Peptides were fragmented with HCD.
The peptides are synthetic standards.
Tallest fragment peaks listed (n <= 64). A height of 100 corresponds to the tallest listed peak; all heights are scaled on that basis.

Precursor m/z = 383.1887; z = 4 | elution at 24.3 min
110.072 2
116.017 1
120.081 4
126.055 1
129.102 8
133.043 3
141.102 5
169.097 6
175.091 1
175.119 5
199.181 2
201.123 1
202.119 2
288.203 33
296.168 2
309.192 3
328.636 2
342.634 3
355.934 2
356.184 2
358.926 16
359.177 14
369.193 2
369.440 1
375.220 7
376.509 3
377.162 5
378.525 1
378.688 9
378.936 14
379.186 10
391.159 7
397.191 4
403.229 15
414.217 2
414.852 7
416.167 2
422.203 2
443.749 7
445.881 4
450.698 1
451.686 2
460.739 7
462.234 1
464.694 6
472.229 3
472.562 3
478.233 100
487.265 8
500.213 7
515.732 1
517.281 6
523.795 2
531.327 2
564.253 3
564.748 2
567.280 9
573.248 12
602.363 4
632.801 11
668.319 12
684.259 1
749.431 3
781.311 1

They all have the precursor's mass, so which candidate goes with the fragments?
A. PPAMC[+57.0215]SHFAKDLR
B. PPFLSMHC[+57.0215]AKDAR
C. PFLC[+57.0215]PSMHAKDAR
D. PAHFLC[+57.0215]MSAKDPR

Chosen: A (PPAMC[+57.0215]SHFAKDLR).

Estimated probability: 0.99
Fragment annotation: 110.072 [H immonium], 120.081 [F immonium], 133.043 [C(cam) immonium], 141.102 [int(PA-CO)], 169.097 [int(PA)], 175.119 [y1], 202.119 [y3++], 288.203 [y2], 296.168 [y7+++], 358.926 [y12++++], 359.177 [y12++++ iso1], 369.193 [a4], 375.220 [y6++], 376.509 [b10+++], 378.525 [y9+++], 378.688 [prec-H2O++++], 378.936 [prec-NH3++++], 379.186 [prec-NH3++++ iso1], 391.159 [b7++], 397.191 [b4], 403.229 [y3], 414.852 [b11+++], 422.203 [y10+++], 443.749 [y7++], 445.881 [y11+++], 462.234 [int(FAKD)], 464.694 [b8++], 478.233 [y12+++], 487.265 [y8++], 500.213 [b9++], 531.327 [y4], 567.280 [y9++], 602.363 [y5], 632.801 [y10++], 668.319 [y11++], 684.259 [int(PAMC[+57.0215]SH)], 749.431 [y6], 781.311 [b7]